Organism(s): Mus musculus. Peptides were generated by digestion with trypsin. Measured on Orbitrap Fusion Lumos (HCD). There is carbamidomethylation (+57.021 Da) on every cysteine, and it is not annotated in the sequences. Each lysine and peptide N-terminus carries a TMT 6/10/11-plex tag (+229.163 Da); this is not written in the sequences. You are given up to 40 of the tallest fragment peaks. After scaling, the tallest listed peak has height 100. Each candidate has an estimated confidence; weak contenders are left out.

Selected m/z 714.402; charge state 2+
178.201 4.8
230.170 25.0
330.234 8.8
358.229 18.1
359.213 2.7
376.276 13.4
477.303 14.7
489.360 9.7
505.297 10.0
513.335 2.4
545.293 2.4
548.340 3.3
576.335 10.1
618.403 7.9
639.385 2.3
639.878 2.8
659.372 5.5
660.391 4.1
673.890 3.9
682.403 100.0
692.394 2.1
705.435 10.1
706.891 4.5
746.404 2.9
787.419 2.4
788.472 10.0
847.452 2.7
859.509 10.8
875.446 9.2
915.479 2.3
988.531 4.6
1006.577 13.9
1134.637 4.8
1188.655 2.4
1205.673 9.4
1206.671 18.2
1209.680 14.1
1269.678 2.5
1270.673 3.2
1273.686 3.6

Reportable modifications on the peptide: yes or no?
Reportable modification: yes; oxidation on M4.

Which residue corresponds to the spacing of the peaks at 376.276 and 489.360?
Peak-to-peak difference 113.084; matches leucine or isoleucine (L/I), residue mass 113.084.

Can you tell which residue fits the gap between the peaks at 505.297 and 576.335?
Delta = 71.038; match: alanine (A) (residue mass 71.037).

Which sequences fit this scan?
QFAM(ox)SELK 99%

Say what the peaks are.
230.17 -> tag ion; 330.23 -> a1+; 358.23 -> b1+; 376.28 -> y1+; 477.30 -> a2+; 489.36 -> y2+; 505.30 -> b2+; 548.34 -> a3+; 576.34 -> b3+; 618.40 -> y3+; 659.37 -> b4-CH4SO+; 682.40 -> precursor-CH4SO++; 705.44 -> y4+; 746.40 -> b5-CH4SO+; 788.47 -> y5-CH4SO+; 859.51 -> y6-CH4SO+; 875.45 -> b6-CH4SO+; 988.53 -> b7-CH4SO+; 1006.58 -> y7-CH4SO+

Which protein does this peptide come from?
Cytochrome P450 4A10 (Cyp4a10, O88833), residues 460 to 467 (other genes whose proteins hold it: 2).

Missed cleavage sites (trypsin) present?
Zero missed sites.